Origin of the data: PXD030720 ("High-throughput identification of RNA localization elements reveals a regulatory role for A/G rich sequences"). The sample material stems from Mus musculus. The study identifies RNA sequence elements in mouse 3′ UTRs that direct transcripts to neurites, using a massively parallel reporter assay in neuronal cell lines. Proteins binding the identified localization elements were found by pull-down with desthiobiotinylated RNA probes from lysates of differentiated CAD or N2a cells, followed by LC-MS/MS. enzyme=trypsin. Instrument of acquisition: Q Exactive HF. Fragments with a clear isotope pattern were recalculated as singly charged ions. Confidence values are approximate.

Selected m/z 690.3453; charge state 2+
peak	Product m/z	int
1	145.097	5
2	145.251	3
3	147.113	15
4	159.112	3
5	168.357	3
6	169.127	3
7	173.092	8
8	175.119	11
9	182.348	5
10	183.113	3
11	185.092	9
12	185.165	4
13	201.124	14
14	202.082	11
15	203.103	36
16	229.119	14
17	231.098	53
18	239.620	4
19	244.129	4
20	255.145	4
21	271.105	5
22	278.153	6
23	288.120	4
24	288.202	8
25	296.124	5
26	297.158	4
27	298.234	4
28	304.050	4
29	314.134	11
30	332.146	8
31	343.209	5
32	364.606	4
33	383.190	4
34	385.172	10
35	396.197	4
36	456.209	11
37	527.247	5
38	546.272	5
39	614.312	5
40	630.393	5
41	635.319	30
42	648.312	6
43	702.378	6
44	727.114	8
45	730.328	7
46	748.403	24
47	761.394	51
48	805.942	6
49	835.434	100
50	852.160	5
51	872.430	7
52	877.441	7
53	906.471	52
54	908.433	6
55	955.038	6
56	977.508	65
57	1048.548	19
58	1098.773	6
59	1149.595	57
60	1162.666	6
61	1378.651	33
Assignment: TETAAASLTQQMK
Confidence: 99%
Not ruled out: none close
Theoretical neutral mass: 1378.6762 Da
Bond coverage: 9 of 12
Protein match: Centrosomal protein of 55 kDa (Cep55, Q8BT07)
Location: 209-221
Stretches of unproven order: T1-E2, T9-Q11
Fragment assignments: 145.10 is int(TA-CO), 147.11 is y1, 173.09 is int(TA), 183.11 is int(SL-H2O), 201.12 is int(SL), 203.10 is a2, 231.10 is b2, 244.13 is int(TAA), 278.15 is y2, 314.13 is b3-H2O, 332.15 is b3, 385.17 is b4-H2O, 456.21 is b5-H2O, 527.25 is b6-H2O, 635.32 is y5, 748.40 is y6, 835.43 is y7, 906.47 is y8, 977.51 is y9, 1048.55 is y10, 1149.60 is y11